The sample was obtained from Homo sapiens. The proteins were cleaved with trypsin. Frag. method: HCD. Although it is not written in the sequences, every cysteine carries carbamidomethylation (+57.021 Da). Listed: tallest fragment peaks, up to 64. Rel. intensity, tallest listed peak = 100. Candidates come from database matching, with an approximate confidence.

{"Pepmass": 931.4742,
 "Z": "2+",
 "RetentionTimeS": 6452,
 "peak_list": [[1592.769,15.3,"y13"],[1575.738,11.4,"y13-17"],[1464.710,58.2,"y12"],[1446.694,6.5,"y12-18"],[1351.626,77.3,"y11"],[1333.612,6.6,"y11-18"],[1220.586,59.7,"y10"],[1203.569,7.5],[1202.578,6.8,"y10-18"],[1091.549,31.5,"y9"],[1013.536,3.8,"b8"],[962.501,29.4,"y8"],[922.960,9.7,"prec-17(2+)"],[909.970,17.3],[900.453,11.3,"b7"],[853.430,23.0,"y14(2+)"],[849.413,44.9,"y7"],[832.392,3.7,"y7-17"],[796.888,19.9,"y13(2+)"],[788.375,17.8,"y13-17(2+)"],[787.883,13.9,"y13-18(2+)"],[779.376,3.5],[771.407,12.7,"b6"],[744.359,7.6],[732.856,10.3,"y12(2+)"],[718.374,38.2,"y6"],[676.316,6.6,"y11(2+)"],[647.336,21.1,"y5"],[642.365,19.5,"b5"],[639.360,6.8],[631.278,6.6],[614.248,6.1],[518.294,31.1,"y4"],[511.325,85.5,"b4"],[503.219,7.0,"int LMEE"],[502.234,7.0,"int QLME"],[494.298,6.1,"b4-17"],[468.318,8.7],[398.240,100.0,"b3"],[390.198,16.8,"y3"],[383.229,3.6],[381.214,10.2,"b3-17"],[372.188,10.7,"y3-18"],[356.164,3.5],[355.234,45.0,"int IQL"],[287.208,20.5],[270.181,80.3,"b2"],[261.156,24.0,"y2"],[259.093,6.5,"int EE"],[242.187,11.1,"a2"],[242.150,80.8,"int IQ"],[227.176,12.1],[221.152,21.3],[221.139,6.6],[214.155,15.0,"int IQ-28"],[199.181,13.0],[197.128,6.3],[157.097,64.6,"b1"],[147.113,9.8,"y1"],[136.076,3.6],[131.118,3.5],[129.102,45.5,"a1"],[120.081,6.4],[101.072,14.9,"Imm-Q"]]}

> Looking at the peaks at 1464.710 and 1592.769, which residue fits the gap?
Gap of 128.059 observed, consistent with residue mass 128.059 for glutamine (Q).

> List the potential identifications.
(carb)-LIQLMEEIMAEKENK - 99%

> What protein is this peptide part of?
Probable ATP-dependent RNA helicase DDX17 (DDX17, Q92841), residues 406 to 420.

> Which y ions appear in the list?
y1, y2, y3, y4, y5, y6, y7, y8, y9, y10, y11, y12, y13 and y14.